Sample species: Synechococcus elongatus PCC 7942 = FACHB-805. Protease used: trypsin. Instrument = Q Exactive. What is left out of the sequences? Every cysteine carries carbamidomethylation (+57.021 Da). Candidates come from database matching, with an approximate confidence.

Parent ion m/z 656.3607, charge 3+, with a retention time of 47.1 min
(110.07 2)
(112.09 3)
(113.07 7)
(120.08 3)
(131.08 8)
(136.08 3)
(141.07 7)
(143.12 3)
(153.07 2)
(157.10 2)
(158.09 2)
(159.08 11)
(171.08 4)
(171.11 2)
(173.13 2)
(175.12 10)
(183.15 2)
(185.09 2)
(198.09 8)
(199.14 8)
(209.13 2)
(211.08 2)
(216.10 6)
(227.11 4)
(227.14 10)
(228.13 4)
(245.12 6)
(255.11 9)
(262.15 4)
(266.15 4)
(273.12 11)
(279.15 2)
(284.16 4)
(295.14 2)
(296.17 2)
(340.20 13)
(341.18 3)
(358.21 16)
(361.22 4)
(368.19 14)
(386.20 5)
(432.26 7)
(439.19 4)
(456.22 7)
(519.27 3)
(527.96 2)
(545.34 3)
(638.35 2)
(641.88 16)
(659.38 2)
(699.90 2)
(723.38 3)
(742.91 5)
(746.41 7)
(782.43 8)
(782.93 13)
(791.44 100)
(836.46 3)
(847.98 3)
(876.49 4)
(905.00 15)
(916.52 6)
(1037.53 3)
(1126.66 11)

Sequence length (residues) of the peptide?
Length: 20 residues.

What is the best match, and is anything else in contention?
GTGGLPSDRPIGISNLAVSR, near certain, 99%

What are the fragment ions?
112.09: immonium R-NH3 | 131.08: a2 | 141.07: b2-H2O | 143.12: GL-CO internal | 157.10: PS-CO internal | 158.09: y1-NH3 | 159.08: b2 | 171.11: GL internal | 175.12: y1 | 185.09: PS internal | 198.09: b3-H2O | 216.10: b3 | 228.13: NL internal | 245.12: y2-NH3 | 255.11: b4-H2O | 262.15: y2 | 273.12: b4 | 358.21: a5 | 361.22: y3 | 368.19: b5-H2O | 386.20: b5 | 432.26: y4 | 456.22: PSDR internal | 545.34: y5 | 641.88: y12 2+ | 659.38: y6 | 742.91: y14 2+ | 746.41: y7 | 782.43: y15-H2O 2+ | 782.93: y15-NH3 2+ | 791.44: y15 2+ | 847.98: y16 2+ | 876.49: y17 2+ | 905.00: y18 2+ | 916.52: y9 | 1126.66: y11

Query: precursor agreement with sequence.
The theoretical value, m/z 656.3605, yields a relative error of +0.3 ppm.